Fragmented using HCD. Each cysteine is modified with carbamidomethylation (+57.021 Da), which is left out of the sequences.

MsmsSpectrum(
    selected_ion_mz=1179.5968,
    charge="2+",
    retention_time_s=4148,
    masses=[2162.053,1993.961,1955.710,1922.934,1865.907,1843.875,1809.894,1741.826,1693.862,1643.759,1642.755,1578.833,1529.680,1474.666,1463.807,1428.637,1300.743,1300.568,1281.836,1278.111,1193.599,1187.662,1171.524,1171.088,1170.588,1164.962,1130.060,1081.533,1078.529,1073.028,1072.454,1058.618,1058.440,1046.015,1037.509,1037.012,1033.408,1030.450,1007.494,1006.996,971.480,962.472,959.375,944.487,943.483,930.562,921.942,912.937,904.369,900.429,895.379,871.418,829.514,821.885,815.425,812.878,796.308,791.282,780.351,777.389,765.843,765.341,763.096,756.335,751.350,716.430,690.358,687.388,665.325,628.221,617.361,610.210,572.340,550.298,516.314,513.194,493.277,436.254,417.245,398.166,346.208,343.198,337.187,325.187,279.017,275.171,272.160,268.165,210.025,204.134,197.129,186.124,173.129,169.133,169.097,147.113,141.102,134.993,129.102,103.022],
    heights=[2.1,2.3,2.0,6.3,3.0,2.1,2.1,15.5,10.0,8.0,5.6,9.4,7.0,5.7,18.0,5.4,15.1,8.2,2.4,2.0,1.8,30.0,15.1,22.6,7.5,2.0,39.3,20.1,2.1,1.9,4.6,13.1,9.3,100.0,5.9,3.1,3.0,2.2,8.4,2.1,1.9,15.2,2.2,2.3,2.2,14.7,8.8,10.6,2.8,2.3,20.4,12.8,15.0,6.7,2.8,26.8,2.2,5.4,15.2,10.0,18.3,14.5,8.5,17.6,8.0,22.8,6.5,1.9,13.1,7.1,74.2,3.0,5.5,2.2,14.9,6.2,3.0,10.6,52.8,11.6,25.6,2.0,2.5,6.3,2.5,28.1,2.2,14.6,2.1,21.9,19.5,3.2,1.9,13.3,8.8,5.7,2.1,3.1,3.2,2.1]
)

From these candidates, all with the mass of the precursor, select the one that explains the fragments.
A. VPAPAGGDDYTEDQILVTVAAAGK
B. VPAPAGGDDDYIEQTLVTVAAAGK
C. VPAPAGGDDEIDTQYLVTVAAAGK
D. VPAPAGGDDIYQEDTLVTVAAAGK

Choice B, VPAPAGGDDDYIEQTLVTVAAAGK. Totals of matched b and y ions: 28 for A, 38 for B, 28 for C and 30 for D.

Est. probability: 99%
Peak annotations: 147.113 [y1], 204.134 [y2], 275.171 [y3], 346.208 [y4], 417.245 [y5], 516.314 [y6], 617.361 [y7], 716.430 [y8], 829.514 [y9], 930.562 [y10], 1058.618 [y11], 1187.662 [y12], 1300.743 [y13], 1463.807 [y14], 1578.833 [y15], 1693.862 [y16], 1865.907 [y18], 1922.934 [y19], 1993.961 [y20], 1046.015 [y21 2+], 2162.053 [y22], 1081.533 [y22 2+], 1130.060 [y23 2+], 197.129 [b2], 268.165 [b3], 436.254 [b5], 493.277 [b6], 550.298 [b7], 665.325 [b8], 780.351 [b9], 895.379 [b10], 1058.440 [b11], 1171.524 [b12], 1300.568 [b13], 1428.637 [b14], 1529.680 [b15], 1642.755 [b16], 1741.826 [b17], 129.102 [y1-H2O], 186.124 [y2-H2O], 1037.012 [y21-H2O 2+], 1037.509 [y21-NH3 2+], 1073.028 [y22-NH3 2+], 169.133 [a2], 1030.450 [a11], 1170.588 [prec-H2O 2+], 1171.088 [prec-NH3 2+], 141.102 [internal-PA-CO], 169.097 [internal-PA], 272.160 [internal-TVA], 325.187 [internal-QTL-H2O], 337.187 [internal-PAPA], 343.198 [internal-QTL], 398.166 [internal-PAGGD], 513.194 [internal-PAGGDD], 1643.759 [b16 13C]